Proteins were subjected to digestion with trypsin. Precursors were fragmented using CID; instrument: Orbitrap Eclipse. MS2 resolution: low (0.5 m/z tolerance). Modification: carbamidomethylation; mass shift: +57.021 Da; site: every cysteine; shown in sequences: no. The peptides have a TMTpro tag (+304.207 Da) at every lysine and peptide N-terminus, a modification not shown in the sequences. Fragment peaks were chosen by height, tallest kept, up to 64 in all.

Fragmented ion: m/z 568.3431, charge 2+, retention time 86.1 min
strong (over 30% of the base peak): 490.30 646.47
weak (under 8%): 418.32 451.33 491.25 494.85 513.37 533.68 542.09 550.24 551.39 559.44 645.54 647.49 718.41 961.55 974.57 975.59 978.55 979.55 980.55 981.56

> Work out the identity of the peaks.
y(4) at 490.30, y(4) 13C at 491.25, prec-H2O^2+ at 559.44, b(3) at 646.47, b(3) 13C at 647.49, b(6) at 961.55

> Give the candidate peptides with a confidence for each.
{"LLDPFAR": 0.95}

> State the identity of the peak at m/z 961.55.
The peak at m/z 961.55 is assigned to b(6), which represents the first 6 residues (LLDPFA), charge 1+.

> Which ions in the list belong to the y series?
y4.